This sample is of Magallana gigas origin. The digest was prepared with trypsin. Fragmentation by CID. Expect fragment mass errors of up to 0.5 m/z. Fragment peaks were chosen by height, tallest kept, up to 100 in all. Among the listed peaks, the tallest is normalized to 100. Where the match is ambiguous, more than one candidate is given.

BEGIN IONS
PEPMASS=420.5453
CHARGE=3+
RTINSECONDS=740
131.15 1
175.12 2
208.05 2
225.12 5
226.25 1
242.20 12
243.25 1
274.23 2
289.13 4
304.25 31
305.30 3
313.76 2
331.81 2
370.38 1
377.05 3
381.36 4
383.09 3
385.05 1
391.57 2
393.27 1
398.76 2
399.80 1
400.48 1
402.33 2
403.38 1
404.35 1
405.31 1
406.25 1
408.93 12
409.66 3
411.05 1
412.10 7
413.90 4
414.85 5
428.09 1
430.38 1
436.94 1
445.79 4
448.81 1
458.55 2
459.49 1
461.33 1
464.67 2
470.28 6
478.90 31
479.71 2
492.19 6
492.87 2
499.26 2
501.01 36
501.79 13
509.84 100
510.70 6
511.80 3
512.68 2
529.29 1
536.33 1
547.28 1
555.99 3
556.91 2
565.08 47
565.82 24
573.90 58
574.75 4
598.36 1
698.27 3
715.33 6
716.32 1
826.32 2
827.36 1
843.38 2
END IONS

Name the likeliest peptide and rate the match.
IQQEVDKDER
Confidence in the match: 99%

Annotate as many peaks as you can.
[(304.25, "y2 +ER"), (381.36, "y6++"), (445.79, "y7++ +E"), (509.84, "y8++ +Q"), (573.90, "y9++ +Q"), (242.20, "b2 +IQ"), (478.90, "b8++"), (225.12, "b2-NH3")]

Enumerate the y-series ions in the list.
y2, y6, y7, y8 and y9.

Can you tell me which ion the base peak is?
mz=509.84; ion=y8++; description=the last 8 residues (QEVDKDER), charge 2+